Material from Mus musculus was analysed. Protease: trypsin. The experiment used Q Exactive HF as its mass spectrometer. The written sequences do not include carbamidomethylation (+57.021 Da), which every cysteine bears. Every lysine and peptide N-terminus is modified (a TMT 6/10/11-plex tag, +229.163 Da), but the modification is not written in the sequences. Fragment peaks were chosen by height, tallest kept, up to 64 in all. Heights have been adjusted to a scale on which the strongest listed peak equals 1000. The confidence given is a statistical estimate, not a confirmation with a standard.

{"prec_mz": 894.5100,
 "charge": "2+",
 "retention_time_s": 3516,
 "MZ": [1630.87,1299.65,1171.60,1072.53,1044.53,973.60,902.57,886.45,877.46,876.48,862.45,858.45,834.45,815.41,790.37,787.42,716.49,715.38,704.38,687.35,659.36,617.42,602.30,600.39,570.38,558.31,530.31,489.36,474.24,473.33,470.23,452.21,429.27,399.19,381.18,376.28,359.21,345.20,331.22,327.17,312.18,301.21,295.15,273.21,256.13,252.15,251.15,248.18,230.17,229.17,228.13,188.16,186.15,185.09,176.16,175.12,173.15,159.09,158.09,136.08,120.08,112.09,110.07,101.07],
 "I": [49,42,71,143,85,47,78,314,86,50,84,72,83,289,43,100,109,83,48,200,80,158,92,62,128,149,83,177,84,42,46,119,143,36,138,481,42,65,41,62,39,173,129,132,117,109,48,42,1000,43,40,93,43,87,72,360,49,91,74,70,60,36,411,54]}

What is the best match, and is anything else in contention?
AQEEQAWVQLK
Probability: 99%
Also possible: n/a

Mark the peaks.
101.07 imm Q; 159.09 imm W; 230.17 intact tag; 273.21 a1; 301.21 b1; 376.28 y1; 429.27 b2; 489.36 y2; 530.31 a3; 558.31 b3; 600.39 y3-NH3; 617.42 y3; 659.36 a4; 687.35 b4; 716.49 y4; 787.42 a5; 815.41 b5; 858.45 a6; 886.45 b6; 902.57 y5; 973.60 y6; 1044.53 a7; 1072.53 b7; 1171.60 b8; 1299.65 b9